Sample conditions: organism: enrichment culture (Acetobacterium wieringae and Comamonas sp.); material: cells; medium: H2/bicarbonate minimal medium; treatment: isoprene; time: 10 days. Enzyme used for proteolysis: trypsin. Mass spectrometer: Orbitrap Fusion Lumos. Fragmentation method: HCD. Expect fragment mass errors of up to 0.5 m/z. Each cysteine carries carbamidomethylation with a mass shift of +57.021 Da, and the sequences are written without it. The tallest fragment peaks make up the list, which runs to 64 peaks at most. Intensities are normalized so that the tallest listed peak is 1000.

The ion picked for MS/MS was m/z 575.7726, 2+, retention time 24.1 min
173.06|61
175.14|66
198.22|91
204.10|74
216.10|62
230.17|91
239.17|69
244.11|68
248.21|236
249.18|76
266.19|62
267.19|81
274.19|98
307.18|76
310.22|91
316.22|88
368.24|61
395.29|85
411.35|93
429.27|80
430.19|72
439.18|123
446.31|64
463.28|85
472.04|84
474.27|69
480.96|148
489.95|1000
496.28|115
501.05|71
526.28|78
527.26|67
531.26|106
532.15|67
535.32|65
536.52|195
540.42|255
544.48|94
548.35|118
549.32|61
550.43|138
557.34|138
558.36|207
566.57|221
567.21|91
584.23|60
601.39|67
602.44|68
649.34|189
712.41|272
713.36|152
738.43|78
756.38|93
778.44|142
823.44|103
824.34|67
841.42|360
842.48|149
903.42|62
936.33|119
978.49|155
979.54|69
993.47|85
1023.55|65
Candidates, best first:
* ATHESETFTK	0.99
PTMs: none; Molecular formula: C49H75N13O19; Calculated monoisotopic mass: 1149.5302 Da; Backbone bonds with an ion: 8 of 9; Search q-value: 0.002; Measured neutral mass: 1149.531 Da
Peak assignments: 173.06: b(2) | 230.17: y(2)-H2O | 248.21: y(2) | 310.22: b(3) | 395.29: y(3) | 439.18: b(4) | 489.95: y(8)(2+) | 496.28: y(4) | 526.28: b(5) | 540.42: y(9)(2+) | 712.41: y(6) | 713.36: y(6) 13C | 738.43: b(7)-H2O | 756.38: b(7) | 823.44: y(7)-H2O | 841.42: y(7) | 842.48: y(7) 13C | 903.42: b(8) | 978.49: y(8) | 979.54: y(8) 13C